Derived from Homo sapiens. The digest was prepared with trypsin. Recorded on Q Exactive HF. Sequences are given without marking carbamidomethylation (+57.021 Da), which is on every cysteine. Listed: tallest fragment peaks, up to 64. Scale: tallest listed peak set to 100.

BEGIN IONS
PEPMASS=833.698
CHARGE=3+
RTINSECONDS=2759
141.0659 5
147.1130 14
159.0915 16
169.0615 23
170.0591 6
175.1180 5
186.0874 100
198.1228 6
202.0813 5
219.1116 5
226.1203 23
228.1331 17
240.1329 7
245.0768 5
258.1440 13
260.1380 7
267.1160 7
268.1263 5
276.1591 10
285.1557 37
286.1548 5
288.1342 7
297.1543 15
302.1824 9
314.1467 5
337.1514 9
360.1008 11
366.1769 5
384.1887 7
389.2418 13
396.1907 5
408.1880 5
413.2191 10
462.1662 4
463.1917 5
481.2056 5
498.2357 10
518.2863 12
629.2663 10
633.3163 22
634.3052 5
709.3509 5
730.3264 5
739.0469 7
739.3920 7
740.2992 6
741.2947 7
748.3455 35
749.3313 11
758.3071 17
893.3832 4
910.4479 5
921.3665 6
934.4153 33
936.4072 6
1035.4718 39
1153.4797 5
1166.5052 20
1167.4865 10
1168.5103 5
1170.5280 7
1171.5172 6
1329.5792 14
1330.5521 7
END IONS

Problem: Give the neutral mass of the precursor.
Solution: Multiplying (m/z − 1.00728) by 3 gives a neutral mass of 2498.072 Da.

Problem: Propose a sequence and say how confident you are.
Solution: GQVQPQASNMEYMTWDDELEK
Certainty: 99%
Competing matches: none in contention

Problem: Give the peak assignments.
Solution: 147.11 y1 | 159.09 Imm-W | 169.06 b2-NH3 | 186.09 b2 | 226.12 int QP | 245.08 int DE | 258.14 y2-H2O | 268.13 b3-NH3 | 276.16 y2 | 285.16 b3 | 288.13 int TW | 384.19 int PQAS | 389.24 y3 | 396.19 b4-NH3 | 413.22 b4 | 462.17 int SNME | 498.24 int PQASN | 518.29 y4 | 633.32 y5 | 709.35 b7 | 730.33 y6-H2O | 748.35 y6 | 910.45 b9 | 934.42 y7 | 1035.47 y8 | 1153.48 b11-NH3 | 1166.51 y9 | 1170.53 b11 | 1329.58 y10

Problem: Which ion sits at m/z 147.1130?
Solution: The ion at m/z 147.1130 is y1, corresponding to the last residue (K), charge 1+.

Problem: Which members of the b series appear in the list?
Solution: b2, b3, b4, b7, b9 and b11.